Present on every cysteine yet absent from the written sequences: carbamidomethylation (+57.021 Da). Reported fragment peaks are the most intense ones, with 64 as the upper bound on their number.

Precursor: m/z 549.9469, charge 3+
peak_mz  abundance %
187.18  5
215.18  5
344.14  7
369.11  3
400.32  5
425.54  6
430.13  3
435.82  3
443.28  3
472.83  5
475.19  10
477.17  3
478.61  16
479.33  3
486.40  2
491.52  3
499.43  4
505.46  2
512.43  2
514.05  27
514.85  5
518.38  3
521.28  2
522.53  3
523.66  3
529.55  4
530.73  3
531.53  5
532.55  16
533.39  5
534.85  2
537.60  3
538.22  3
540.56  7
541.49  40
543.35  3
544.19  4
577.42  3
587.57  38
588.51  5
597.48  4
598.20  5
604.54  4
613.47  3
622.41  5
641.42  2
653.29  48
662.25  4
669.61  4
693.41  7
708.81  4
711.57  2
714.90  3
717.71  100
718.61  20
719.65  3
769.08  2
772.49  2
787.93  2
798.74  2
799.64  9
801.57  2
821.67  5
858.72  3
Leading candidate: DVEMFARPNINSVR, probability 99%
Modifications: none
Formula: C70H114N22O22S
Calculated monoisotopic mass: 1646.8199 Da
Measured neutral mass: 1646.819 Da
Fragment ions: 187.18 is a2; 215.18 is b2; 475.19 is b4 or y4; 478.61 is y8^2; 514.05 is y9^2; 587.57 is y10^2 or b10^2; 622.41 is b5; 653.29 is y11^2; 693.41 is b6; 717.71 is y12^2; 799.64 is y7

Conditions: This one is from Selaginella moellendorffii. Sample conditions: run type: fraction series; material: green tissue; extract: native protein extract, size exclusion chromatography; fraction: SEC fraction 33. Proteolytic enzyme: trypsin. Measurements were performed with Orbitrap Fusion Lumos as the instrument. Fragment tolerance: 0.5 m/z.